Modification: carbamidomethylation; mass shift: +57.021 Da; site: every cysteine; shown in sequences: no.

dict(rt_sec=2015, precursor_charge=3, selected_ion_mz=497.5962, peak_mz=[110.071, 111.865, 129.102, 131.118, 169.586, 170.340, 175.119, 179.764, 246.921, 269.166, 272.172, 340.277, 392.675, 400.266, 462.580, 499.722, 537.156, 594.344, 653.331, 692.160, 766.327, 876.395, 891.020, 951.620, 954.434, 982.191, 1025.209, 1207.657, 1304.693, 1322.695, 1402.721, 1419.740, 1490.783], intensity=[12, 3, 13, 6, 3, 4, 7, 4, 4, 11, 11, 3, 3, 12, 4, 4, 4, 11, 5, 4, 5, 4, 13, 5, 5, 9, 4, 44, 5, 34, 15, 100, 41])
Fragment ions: 175.119 y1 | 272.172 y2 | 400.266 y3 | 269.166 y4^2 | 594.344 y5 | 1207.657 y10 | 1322.695 y11 | 1419.740 y12 | 1304.693 y11-H2O | 653.331 y11-NH3^2 | 1402.721 y12-NH3 | 1490.783 parent | 110.071 H immonium
Sequence: APDNRETLGHKPR (prob. 90%)
Modified residues: none | Elemental formula: C62H103N23O20 | Precursor error: -5.5 ppm | Explained intensity: 75% | Bonds covered: 8 of 12 | Observed mass: 1489.767 Da | Order taken from the database: N4-L8

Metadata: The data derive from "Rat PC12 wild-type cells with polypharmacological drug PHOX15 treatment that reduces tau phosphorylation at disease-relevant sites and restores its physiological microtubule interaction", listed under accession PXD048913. Biological source: Rattus norvegicus. The peptides come from proteins digested with trypsin. MS used: Q Exactive.